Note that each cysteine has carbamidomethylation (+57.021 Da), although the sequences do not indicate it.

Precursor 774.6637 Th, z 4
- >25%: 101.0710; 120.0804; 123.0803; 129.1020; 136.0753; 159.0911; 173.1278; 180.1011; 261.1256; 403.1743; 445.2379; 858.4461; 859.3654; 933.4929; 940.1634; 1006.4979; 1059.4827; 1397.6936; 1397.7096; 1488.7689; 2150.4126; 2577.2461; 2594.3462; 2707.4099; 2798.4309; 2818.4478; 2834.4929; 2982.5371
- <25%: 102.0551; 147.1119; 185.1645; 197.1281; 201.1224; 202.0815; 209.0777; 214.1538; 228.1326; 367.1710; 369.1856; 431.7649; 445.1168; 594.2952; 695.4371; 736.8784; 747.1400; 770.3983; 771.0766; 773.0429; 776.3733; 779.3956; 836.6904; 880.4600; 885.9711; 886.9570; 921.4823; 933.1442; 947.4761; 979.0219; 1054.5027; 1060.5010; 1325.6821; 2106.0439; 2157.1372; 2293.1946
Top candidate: no reliable match
Neutral mass: 3094.626 Da

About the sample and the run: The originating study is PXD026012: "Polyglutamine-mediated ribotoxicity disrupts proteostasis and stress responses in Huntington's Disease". The study's record names Homo sapiens and Mus musculus. Polysome or detergent-resistant aggregate proteins precipitated with methanol-chloroform, reduced, alkylated and trypsin digested in urea. Peptides were separated by nanoLC on a C18 EASY-Spray column and analysed by data-dependent MS/MS on a Q Exactive Plus or Orbitrap Elite. Experimental condition: method: HCD, Orbitrap MS/MS peak list (MaxQuant). The digesting enzyme was trypsin. The software merged each recognised isotope cluster into one peak at charge 1.